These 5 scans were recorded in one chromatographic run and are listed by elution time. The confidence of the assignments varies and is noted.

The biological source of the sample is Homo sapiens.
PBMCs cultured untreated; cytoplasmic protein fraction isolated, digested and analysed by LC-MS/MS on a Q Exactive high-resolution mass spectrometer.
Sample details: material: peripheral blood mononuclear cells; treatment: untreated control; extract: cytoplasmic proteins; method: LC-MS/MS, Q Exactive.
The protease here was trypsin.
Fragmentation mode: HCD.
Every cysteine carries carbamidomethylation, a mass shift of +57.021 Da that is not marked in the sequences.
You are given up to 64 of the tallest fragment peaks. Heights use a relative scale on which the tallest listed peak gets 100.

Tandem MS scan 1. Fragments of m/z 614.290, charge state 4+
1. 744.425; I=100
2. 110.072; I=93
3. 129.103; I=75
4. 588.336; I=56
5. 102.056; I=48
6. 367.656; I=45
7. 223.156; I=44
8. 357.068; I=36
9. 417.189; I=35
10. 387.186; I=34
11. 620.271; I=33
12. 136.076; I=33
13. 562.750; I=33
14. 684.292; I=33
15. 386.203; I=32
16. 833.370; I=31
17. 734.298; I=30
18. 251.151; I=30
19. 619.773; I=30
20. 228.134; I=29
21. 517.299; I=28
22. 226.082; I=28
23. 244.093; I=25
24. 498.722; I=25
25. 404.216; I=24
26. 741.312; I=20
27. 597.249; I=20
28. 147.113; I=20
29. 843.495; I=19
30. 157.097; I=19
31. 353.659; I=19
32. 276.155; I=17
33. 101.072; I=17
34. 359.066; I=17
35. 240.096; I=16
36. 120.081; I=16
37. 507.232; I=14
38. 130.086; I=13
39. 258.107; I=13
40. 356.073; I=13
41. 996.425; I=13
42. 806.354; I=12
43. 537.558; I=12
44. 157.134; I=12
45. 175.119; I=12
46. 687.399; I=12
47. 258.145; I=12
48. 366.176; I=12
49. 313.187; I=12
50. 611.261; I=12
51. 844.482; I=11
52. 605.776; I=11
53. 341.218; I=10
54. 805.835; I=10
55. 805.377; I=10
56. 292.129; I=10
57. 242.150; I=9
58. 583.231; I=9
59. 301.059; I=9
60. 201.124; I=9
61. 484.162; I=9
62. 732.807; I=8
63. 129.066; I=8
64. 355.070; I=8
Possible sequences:
* HIDCAHVYQNENEVGVAIQEK selected as M+1 (prob. 0.70)
* HIDCAHVYQNEN(+0.98)EVGVAIQEK (prob. 0.20)
Taxon: Homo sapiens
Fragment ions (first sequence):
1. 744.425; I=100 y7
2. 110.072; I=93 imm. H
3. 129.103; I=75 y1-18
4. 588.336; I=56 y5
5. 102.056; I=48 imm. E
6. 367.656; I=45 b6^2+
7. 223.156; I=44 a2
8. 357.068; I=36 ?
9. 417.189; I=35 b7^2+
10. 387.186; I=34 y3-17
11. 620.271; I=33 b10^2+ 13C
12. 136.076; I=33 imm. Y
13. 562.750; I=33 b9^2+
14. 684.292; I=33 b11^2+
15. 386.203; I=32 y3-18
16. 833.370; I=31 b7
17. 734.298; I=30 b6
18. 251.151; I=30 b2
19. 619.773; I=30 b10^2+
20. 228.134; I=29 int. GVA
21. 517.299; I=28 y4
22. 226.082; I=28 int. NE-18
23. 244.093; I=25 int. NE
24. 498.722; I=25 b8^2+
25. 404.216; I=24 y3
26. 741.312; I=20 b12^2+
27. 597.249; I=20 b5
28. 147.113; I=20 y1
29. 843.495; I=19 y8
30. 157.097; I=19 int. VG
31. 353.659; I=19 ?
32. 276.155; I=17 y2
33. 101.072; I=17 imm. Q
34. 359.066; I=17 ?
35. 240.096; I=16 int. QE-18
36. 120.081; I=16 ?
37. 507.232; I=14 ?
38. 130.086; I=13 y1-17
39. 258.107; I=13 int. QE
40. 356.073; I=13 ?
41. 996.425; I=13 b8
42. 806.354; I=12 ?
43. 537.558; I=12 b13^3+
44. 157.134; I=12 ?
45. 175.119; I=12 ?
46. 687.399; I=12 y6
47. 258.145; I=12 y2-18
48. 366.176; I=12 b3
49. 313.187; I=12 int. AIQ
50. 611.261; I=12 b10-17^2+
51. 844.482; I=11 ?
52. 605.776; I=11 ?
53. 341.218; I=10 int. GVAI
54. 805.835; I=10 b13^2+
55. 805.377; I=10 a7
56. 292.129; I=10 int. YQ
57. 242.150; I=9 int. IQ
58. 583.231; I=9 ?
59. 301.059; I=9 ?
60. 201.124; I=9 ?
61. 484.162; I=9 int. DCAH
62. 732.807; I=8 b12-17^2+
63. 129.066; I=8 ?
64. 355.070; I=8 ?

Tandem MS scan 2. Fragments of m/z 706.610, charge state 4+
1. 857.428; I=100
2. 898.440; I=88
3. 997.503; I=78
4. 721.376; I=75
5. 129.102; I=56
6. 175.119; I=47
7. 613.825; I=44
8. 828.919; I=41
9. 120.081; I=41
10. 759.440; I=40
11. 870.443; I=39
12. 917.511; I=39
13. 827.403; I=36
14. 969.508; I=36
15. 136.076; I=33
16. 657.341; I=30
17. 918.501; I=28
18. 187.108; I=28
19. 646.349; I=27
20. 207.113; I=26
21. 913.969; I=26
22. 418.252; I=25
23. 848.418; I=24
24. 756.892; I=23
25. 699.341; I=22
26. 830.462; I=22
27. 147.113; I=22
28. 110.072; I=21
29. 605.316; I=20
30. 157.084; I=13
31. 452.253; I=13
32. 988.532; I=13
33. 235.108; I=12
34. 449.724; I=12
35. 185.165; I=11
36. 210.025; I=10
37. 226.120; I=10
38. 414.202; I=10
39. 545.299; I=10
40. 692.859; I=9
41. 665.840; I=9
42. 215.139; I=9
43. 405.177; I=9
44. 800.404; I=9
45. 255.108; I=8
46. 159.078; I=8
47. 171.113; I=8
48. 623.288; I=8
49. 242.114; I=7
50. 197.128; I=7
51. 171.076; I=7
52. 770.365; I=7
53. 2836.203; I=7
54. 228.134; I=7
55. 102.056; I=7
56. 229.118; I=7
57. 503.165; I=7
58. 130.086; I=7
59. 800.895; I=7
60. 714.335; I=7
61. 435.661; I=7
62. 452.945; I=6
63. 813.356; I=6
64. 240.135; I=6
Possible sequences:
* REIGGGEAGAVIGGSAGASPPSTLTPDSRR (prob. 0.90)
Mods: none
Share of listed intensity explained: 59%
Taxon: Homo sapiens
Fragment ions:
1. 857.428; I=100 y18^2+
2. 898.440; I=88 b10
3. 997.503; I=78 b11
4. 721.376; I=75 y14^2+
5. 129.102; I=56 ?
6. 175.119; I=47 y1
7. 613.825; I=44 y11^2+
8. 828.919; I=41 y17^2+
9. 120.081; I=41 ?
10. 759.440; I=40 ?
11. 870.443; I=39 a10
12. 917.511; I=39 ?
13. 827.403; I=36 b9
14. 969.508; I=36 a11
15. 136.076; I=33 ?
16. 657.341; I=30 y12^2+
17. 918.501; I=28 ?
18. 187.108; I=28 ?
19. 646.349; I=27 ?
20. 207.113; I=26 ?
21. 913.969; I=26 y19^2+
22. 418.252; I=25 y3
23. 848.418; I=24 y18-18^2+
24. 756.892; I=23 y15^2+
25. 699.341; I=22 b7
26. 830.462; I=22 ?
27. 147.113; I=22 ?
28. 110.072; I=21 ?
29. 605.316; I=20 y11-17^2+
30. 157.084; I=13 ?
31. 452.253; I=13 ?
32. 988.532; I=13 ?
33. 235.108; I=12 ?
34. 449.724; I=12 b10^2+
35. 185.165; I=11 ?
36. 210.025; I=10 ?
37. 226.120; I=10 ?
38. 414.202; I=10 b9^2+
39. 545.299; I=10 ?
40. 692.859; I=9 y13^2+
41. 665.840; I=9 ?
42. 215.139; I=9 int. TL
43. 405.177; I=9 ?
44. 800.404; I=9 y16^2+
45. 255.108; I=8 ?
46. 159.078; I=8 int. SA
47. 171.113; I=8 int. IG
48. 623.288; I=8 ?
49. 242.114; I=7 ?
50. 197.128; I=7 int. TL-18
51. 171.076; I=7 ?
52. 770.365; I=7 b8
53. 2836.203; I=7 ?
54. 228.134; I=7 int. IGG
55. 102.056; I=7 imm. E
56. 229.118; I=7 ?
57. 503.165; I=7 ?
58. 130.086; I=7 ?
59. 800.895; I=7 ?
60. 714.335; I=7 ?
61. 435.661; I=7 ?
62. 452.945; I=6 ?
63. 813.356; I=6 ?
64. 240.135; I=6 ?

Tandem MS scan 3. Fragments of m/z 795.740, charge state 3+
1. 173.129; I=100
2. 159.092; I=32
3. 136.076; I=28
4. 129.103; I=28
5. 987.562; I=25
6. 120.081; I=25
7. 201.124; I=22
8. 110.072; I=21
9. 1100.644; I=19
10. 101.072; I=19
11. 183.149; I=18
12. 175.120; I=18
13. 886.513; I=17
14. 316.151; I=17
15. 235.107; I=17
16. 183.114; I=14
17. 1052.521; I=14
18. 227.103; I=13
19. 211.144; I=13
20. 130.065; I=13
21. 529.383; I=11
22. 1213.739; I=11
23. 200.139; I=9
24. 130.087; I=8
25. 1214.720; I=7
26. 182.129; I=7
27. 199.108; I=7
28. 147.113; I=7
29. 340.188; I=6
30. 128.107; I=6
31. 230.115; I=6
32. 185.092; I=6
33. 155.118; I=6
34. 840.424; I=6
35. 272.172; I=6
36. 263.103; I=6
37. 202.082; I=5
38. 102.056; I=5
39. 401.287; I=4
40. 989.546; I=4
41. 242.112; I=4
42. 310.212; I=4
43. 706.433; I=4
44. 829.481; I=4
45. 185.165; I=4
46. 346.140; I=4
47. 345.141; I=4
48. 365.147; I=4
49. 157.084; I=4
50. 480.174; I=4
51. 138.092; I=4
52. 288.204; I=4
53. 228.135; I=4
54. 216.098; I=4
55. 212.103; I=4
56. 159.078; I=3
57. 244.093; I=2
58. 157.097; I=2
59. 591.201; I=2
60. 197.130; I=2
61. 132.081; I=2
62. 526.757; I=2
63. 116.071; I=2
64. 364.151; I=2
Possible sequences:
* TVDFTQDSNYLLTGGQDKLLR selected as M+1 (prob. 0.80)
Fragment ions:
1. 173.129; I=100 a2
2. 159.092; I=32 ?
3. 136.076; I=28 imm. Y
4. 129.103; I=28 ?
5. 987.562; I=25 y9
6. 120.081; I=25 imm. F
7. 201.124; I=22 b2
8. 110.072; I=21 ?
9. 1100.644; I=19 y10
10. 101.072; I=19 imm. Q
11. 183.149; I=18 ?
12. 175.120; I=18 y1
13. 886.513; I=17 y8
14. 316.151; I=17 b3
15. 235.107; I=17 int. DF-28
16. 183.114; I=14 b2-18
17. 1052.521; I=14 ?
18. 227.103; I=13 ?
19. 211.144; I=13 ?
20. 130.065; I=13 ?
21. 529.383; I=11 y4
22. 1213.739; I=11 y11
23. 200.139; I=9 ?
24. 130.087; I=8 ?
25. 1214.720; I=7 ?
26. 182.129; I=7 ?
27. 199.108; I=7 ?
28. 147.113; I=7 ?
29. 340.188; I=6 ?
30. 128.107; I=6 ?
31. 230.115; I=6 int. TQ
32. 185.092; I=6 ?
33. 155.118; I=6 ?
34. 840.424; I=6 ?
35. 272.172; I=6 ?
36. 263.103; I=6 int. DF
37. 202.082; I=5 int. SN
38. 102.056; I=5 ?
39. 401.287; I=4 y3
40. 989.546; I=4 ?
41. 242.112; I=4 ?
42. 310.212; I=4 ?
43. 706.433; I=4 ?
44. 829.481; I=4 ?
45. 185.165; I=4 ?
46. 346.140; I=4 int. DFT-18
47. 345.141; I=4 int. TQD
48. 365.147; I=4 int. SNY
49. 157.084; I=4 ?
50. 480.174; I=4 int. DSNY
51. 138.092; I=4 ?
52. 288.204; I=4 y2
53. 228.135; I=4 ?
54. 216.098; I=4 int. TGG
55. 212.103; I=4 int. TQ-18
56. 159.078; I=3 int. TG
57. 244.093; I=2 int. QD
58. 157.097; I=2 ?
59. 591.201; I=2 ?
60. 197.130; I=2 ?
61. 132.081; I=2 ?
62. 526.757; I=2 ?
63. 116.071; I=2 ?
64. 364.151; I=2 int. DFT

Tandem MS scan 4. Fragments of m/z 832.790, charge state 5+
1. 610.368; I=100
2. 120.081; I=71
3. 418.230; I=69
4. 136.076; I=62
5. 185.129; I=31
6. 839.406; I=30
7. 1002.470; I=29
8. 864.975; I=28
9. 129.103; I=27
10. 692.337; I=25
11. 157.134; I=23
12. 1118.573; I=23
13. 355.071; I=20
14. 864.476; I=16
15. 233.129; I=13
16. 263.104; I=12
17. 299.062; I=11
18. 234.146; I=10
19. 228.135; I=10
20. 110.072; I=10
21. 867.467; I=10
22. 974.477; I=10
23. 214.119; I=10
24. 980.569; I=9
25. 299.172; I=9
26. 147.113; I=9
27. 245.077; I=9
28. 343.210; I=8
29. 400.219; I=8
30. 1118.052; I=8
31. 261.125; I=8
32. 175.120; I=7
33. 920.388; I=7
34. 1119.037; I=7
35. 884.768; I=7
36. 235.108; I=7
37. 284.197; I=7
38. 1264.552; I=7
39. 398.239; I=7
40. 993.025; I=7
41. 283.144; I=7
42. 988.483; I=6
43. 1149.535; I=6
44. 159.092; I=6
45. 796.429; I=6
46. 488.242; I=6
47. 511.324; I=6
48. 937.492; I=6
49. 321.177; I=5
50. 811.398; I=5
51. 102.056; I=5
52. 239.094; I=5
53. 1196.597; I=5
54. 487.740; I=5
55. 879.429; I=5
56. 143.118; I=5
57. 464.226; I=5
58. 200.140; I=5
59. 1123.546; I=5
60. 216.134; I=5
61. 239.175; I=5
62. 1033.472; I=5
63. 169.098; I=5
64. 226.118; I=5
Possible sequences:
* SGYRIDFYFDEN(+0.98)PYFENKVLSKEFHLNESGDPSSK (prob. 0.50)
* SGYRIDFYFDENPYFEN(+0.98)KVLSKEFHLNESGDPSSK (prob. 0.35)
* SGYRIDFYFDENPYFENKVLSKEFHLNESGDPSSK selected as M+1 (prob. 0.05)
Taxon: Homo sapiens
Fragment ions (first sequence):
1. 610.368; I=100 ?
2. 120.081; I=71 imm. F
3. 418.230; I=69 y4
4. 136.076; I=62 imm. Y
5. 185.129; I=31 ?
6. 839.406; I=30 b7
7. 1002.470; I=29 b8
8. 864.975; I=28 ?
9. 129.103; I=27 y1-18
10. 692.337; I=25 b6
11. 157.134; I=23 ?
12. 1118.573; I=23 ?
13. 355.071; I=20 ?
14. 864.476; I=16 ?
15. 233.129; I=13 int. PY-28
16. 263.104; I=12 int. DF
17. 299.062; I=11 ?
18. 234.146; I=10 y2
19. 228.135; I=10 int. LN
20. 110.072; I=10 imm. H
21. 867.467; I=10 ?
22. 974.477; I=10 a8
23. 214.119; I=10 ?
24. 980.569; I=9 ?
25. 299.172; I=9 ?
26. 147.113; I=9 y1
27. 245.077; I=9 int. DE
28. 343.210; I=8 ?
29. 400.219; I=8 y4-18
30. 1118.052; I=8 ?
31. 261.125; I=8 int. PY
32. 175.120; I=7 ?
33. 920.388; I=7 y9
34. 1119.037; I=7 ?
35. 884.768; I=7 y23^3+
36. 235.108; I=7 int. DF-28
37. 284.197; I=7 ?
38. 1264.552; I=7 b10
39. 398.239; I=7 ?
40. 993.025; I=7 ?
41. 283.144; I=7 ?
42. 988.483; I=6 ?
43. 1149.535; I=6 b9
44. 159.092; I=6 ?
45. 796.429; I=6 ?
46. 488.242; I=6 ?
47. 511.324; I=6 ?
48. 937.492; I=6 ?
49. 321.177; I=5 y3
50. 811.398; I=5 ?
51. 102.056; I=5 imm. E
52. 239.094; I=5 ?
53. 1196.597; I=5 y21^2+
54. 487.740; I=5 ?
55. 879.429; I=5 y16-17^2+
56. 143.118; I=5 ?
57. 464.226; I=5 b4
58. 200.140; I=5 int. LN-28
59. 1123.546; I=5 ?
60. 216.134; I=5 y2-18
61. 239.175; I=5 ?
62. 1033.472; I=5 y10
63. 169.098; I=5 ?
64. 226.118; I=5 ?

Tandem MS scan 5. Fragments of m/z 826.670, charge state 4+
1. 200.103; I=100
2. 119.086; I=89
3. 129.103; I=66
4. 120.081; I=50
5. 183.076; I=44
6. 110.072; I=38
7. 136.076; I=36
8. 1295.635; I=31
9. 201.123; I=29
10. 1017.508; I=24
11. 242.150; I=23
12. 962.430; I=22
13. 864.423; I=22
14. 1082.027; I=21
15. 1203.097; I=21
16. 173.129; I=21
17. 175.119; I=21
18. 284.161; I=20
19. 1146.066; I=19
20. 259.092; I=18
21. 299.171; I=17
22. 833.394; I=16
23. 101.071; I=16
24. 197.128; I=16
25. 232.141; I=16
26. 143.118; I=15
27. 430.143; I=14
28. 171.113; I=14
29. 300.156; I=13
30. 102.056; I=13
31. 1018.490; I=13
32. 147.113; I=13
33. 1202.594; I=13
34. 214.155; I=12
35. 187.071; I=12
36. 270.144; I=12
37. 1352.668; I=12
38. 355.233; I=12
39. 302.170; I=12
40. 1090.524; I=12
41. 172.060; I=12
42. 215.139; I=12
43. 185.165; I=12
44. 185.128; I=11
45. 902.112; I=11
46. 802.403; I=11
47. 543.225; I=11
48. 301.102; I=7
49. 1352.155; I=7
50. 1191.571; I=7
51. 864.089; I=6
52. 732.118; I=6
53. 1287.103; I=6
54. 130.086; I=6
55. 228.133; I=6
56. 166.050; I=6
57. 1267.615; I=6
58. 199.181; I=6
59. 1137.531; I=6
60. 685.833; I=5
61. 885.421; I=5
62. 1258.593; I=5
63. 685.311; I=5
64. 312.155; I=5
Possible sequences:
* AQVTSLLGELQESQSRLEAATKECQALEGR selected as M+1 (prob. 0.80)
* AQVTSLLGELQ(+0.98)ESQSRLEAATKECQALEGR (prob. 0.05)
Taxon: Homo sapiens
Fragment ions (first sequence):
1. 200.103; I=100 b2
2. 119.086; I=89 ?
3. 129.103; I=66 ?
4. 120.081; I=50 ?
5. 183.076; I=44 b2-17
6. 110.072; I=38 ?
7. 136.076; I=36 ?
8. 1295.635; I=31 y23^2+
9. 201.123; I=29 ?
10. 1017.508; I=24 y18^2+
11. 242.150; I=23 ?
12. 962.430; I=22 y8
13. 864.423; I=22 y23^3+ 13C
14. 1082.027; I=21 y19^2+
15. 1203.097; I=21 y21^2+ 13C
16. 173.129; I=21 ?
17. 175.119; I=21 y1
18. 284.161; I=20 int. TSL-18
19. 1146.066; I=19 y20^2+
20. 259.092; I=18 ?
21. 299.171; I=17 b3
22. 833.394; I=16 y7
23. 101.071; I=16 imm. Q
24. 197.128; I=16 ?
25. 232.141; I=16 y2
26. 143.118; I=15 ?
27. 430.143; I=14 ?
28. 171.113; I=14 ?
29. 300.156; I=13 int. LGE
30. 102.056; I=13 imm. E
31. 1018.490; I=13 ?
32. 147.113; I=13 ?
33. 1202.594; I=13 y21^2+
34. 214.155; I=12 ?
35. 187.071; I=12 ?
36. 270.144; I=12 ?
37. 1352.668; I=12 y24^2+ 13C
38. 355.233; I=12 ?
39. 302.170; I=12 int. TSL
40. 1090.524; I=12 y9
41. 172.060; I=12 ?
42. 215.139; I=12 ?
43. 185.165; I=12 ?
44. 185.128; I=11 ?
45. 902.112; I=11 ?
46. 802.403; I=11 ?
47. 543.225; I=11 ?
48. 301.102; I=7 ?
49. 1352.155; I=7 y24^2+
50. 1191.571; I=7 y10
51. 864.089; I=6 y23^3+
52. 732.118; I=6 ?
53. 1287.103; I=6 y23-17^2+
54. 130.086; I=6 ?
55. 228.133; I=6 ?
56. 166.050; I=6 ?
57. 1267.615; I=6 ?
58. 199.181; I=6 ?
59. 1137.531; I=6 y20-17^2+
60. 685.833; I=5 ?
61. 885.421; I=5 ?
62. 1258.593; I=5 y22-17^2+
63. 685.311; I=5 ?
64. 312.155; I=5 ?